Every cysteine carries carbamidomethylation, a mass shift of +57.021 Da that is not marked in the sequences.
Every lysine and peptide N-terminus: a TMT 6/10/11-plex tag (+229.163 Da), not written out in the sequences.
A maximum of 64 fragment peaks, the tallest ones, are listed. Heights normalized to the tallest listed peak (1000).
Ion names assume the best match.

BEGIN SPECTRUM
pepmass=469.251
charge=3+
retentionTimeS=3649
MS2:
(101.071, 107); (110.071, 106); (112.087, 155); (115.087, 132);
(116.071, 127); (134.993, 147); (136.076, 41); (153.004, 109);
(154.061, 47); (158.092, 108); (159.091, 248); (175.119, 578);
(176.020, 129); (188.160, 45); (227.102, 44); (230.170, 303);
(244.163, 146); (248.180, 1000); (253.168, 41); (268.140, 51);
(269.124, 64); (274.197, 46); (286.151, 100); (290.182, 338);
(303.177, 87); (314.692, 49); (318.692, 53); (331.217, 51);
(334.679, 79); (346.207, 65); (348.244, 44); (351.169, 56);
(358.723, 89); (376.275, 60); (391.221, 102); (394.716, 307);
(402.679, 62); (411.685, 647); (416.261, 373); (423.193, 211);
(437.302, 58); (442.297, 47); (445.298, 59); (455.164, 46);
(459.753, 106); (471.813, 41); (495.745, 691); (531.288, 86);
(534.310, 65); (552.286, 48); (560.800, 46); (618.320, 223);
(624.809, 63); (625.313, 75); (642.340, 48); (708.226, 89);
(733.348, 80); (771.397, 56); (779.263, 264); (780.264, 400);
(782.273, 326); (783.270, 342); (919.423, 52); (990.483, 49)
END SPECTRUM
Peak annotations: y1 +R (175.119) | y2 +Q (303.177) | y3 +L (416.261) | y4 +D (531.288) | y5 +S (618.320) | y6 +D (733.348) | y7 +W (919.423) | b1 +T (331.217) | b2^2+ +R (244.163) | b4^2+ +WD (394.716) | b6 +SD (990.483) | b6^2+ (495.745) | b7^2+ +L (552.286) | y1-17 (158.092) | y2-17 (286.151) | b4-17 (771.397) | Imm-Q (101.071) | Imm-R-17 (112.087) | Imm-W (159.091) | cleaved tag (230.170)
Best hit: TRWDSDLQR
Probability: 99%
PTMs: only the fixed ones
Chemical formula: C57[13C]4H97N18[15N]O19
Theoretical neutral mass: 1404.7313 Da
Matched intensity: 39%
Stretches of unproven order: none

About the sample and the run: The sample originates from Mus musculus. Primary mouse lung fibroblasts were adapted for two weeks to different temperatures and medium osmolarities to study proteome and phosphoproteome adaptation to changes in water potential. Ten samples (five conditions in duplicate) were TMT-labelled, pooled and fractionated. Experimental condition: material: primary lung fibroblasts; tmt channels: control, hypoosmotic, hyperosmotic, low temperature, high temperature (duplicates) mixed in one run. Proteolysis: trypsin. Which instrument and fragmentation? Q Exactive and HCD.